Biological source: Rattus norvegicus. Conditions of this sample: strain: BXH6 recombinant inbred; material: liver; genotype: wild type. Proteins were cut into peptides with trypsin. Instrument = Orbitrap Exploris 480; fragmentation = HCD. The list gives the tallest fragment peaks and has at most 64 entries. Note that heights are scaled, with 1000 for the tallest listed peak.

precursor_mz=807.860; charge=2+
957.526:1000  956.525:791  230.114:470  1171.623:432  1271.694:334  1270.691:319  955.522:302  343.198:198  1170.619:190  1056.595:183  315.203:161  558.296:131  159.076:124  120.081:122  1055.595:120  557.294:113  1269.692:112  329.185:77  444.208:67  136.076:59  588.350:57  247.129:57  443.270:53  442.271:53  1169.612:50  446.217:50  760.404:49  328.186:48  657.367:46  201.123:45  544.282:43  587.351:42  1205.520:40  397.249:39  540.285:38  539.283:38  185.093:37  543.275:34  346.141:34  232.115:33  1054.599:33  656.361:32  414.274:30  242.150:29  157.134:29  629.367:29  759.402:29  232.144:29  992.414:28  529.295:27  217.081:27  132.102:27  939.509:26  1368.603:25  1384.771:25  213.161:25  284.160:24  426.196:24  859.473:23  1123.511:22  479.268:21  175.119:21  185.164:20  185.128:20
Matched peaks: 132.102 [y1 +I], 247.129 [y2 +D], 1123.511 [y10], 217.081 [b2 +DT], 1205.520 [b11], 1368.603 [b12 +Y], 346.141 [b3-H2O], 120.081 [imm(F)], 136.076 [imm(Y)]
Proposed peptide: DTFQSGAHVDFYDI, 90%
Formula: C73H99N17O25
Share of listed intensity explained: 6%
Backbone bonds with an ion: 5 of 13
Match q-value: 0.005
Observed mass: 1613.705 Da
Order not fixed by the main ion series: D1-T2, F3-Q4, S5-F11